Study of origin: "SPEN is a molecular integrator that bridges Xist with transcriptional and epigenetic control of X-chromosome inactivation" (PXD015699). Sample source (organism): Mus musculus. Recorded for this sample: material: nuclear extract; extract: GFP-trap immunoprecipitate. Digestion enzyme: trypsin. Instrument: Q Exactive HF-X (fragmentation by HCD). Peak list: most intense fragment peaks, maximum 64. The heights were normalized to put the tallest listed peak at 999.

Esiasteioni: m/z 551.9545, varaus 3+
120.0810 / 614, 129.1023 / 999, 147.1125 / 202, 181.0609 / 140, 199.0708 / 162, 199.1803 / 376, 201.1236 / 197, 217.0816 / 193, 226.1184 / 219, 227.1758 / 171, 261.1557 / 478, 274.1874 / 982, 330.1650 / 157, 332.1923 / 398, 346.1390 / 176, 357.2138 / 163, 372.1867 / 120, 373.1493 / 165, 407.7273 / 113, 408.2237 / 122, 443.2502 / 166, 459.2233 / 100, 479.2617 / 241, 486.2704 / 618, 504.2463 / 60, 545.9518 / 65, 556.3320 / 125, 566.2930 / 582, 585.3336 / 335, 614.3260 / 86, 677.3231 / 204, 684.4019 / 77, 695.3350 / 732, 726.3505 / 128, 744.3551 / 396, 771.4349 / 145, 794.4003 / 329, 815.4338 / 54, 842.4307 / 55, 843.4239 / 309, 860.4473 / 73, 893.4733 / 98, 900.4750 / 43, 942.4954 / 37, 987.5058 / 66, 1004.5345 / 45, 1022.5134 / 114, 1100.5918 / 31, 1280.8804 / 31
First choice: QDFLKEVVESFANK
Confidence in the match: 0.99
Alternatives: n/a
PTMs: none; Chemical formula: C75H116N18O24; Calculated mass: 1652.8410 Da; Backbone bonds with an ion: 10 of 13; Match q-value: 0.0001; Source protein: E3 SUMO-protein ligase RanBP2 (Ranbp2, Q9ERU9); Taxon: Mus musculus; Observed mass: 1652.842 Da
Assigned peaks: y1+ = 147.1125 | y2+ = 261.1557 | y3+ = 332.1923 | y4+ = 479.2617 | y5+ = 566.2930 | y6+ = 695.3350 | y7+ = 794.4003 | y8+ = 893.4733 | y9+ = 1022.5134 | b4+ = 504.2463 | b7+ = 860.4473 | y1-H2O+ = 129.1023 | y6-H2O+ = 677.3231 | b3-H2O+ = 373.1493 | b5-H2O+ = 614.3260 | b6-NH3+ = 744.3551 | b6-H2O++ = 372.1867 | b7-NH3+ = 843.4239 | b8-NH3+ = 942.4954 | prec-H2O+++ = 545.9518 | int(ES-H2O) = 199.0708 | int(ES) = 217.0816 | int(KEV) = 357.2138 | F immonium = 120.0810